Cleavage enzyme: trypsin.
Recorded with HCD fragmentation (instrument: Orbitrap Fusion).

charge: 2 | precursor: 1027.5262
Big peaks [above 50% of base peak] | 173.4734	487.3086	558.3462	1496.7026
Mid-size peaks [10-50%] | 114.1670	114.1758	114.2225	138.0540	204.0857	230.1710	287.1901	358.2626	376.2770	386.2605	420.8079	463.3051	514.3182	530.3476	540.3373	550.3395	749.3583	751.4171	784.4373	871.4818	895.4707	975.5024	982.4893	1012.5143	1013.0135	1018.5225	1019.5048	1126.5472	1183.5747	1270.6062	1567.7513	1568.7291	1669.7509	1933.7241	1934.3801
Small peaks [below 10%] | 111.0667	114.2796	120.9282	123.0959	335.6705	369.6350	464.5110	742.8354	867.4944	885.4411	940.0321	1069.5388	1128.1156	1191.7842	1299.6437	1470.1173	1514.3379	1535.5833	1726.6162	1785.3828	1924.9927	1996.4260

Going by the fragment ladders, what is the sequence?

Since the precursor at m/z 1027.5262 has charge 2+, its neutral mass is 2053.038 Da.

y-ion series, C-terminus onward, starting at 19.018 (water plus a proton):
y1 376.2770: +357.2592 = K(+229.16)
y2 463.3051: +87.0281 = S
y3 550.3395: +87.0344 = S
y? 751.4171: +201.0776 = a mass that would fit N + S
y? 895.4707: +144.0536 = a mass that would fit G + S
y? 982.4893: +87.0186 = S
y? 1069.5388: +87.0495 = S
y? 1126.5472: +57.0084 = G
y? 1183.5747: +57.0275 = G
y? 1270.6062: +87.0315 = S
y? 1496.7026: +226.0964 = a mass that would fit E + P
y? 1567.7513: +71.0487 = A
Step from the last y ion to MH+: 486.29 = a mass that would fit A + W, or R + T, after taking off the terminal +229.16

b-ion ladder, read starting at the N-terminus, from a single proton (1.007):
b1 287.1901: +286.1828 = G with the terminal +229.16
b2 386.2605: +99.0704 = V
b3 487.3086: +101.0481 = T
b4 558.3462: +71.0376 = A
b6 784.4373: +226.0911 = a mass that would fit E + P
b7 871.4818: +87.0445 = S

Combined: (tmt)-GVTA[gap 226.0911]SGGSS[gap 144.0536][gap 201.0776]SSK(tmt). These steps give only the mass of each gap.

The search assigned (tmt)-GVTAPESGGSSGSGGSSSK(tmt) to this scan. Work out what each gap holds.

PE accounts for the 226.0911 gap (calc. 226.095).
GS accounts for the 144.0536 gap (calc. 144.053).
GGS accounts for the 201.0776 gap (calc. 201.075).
The whole peptide comes to 2053.033 Da, against 2053.038 measured.

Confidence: secure
Ions assigned: 230.1710 -> intact tag, 287.1901 -> b1, 358.2626 -> a2, 376.2770 -> y1, 386.2605 -> b2, 463.3051 -> y2, 487.3086 -> b3, 530.3476 -> a4, 540.3373 -> b4-H2O, 550.3395 -> y3, 558.3462 -> b4, 751.4171 -> y6, 784.4373 -> b6, 871.4818 -> b7, 895.4707 -> y8, 982.4893 -> y9, 1018.5225 -> parent-H2O²⁺, 1069.5388 -> y10, 1126.5472 -> y11, 1183.5747 -> y12, 1270.6062 -> y13, 1496.7026 -> y15, 1567.7513 -> y16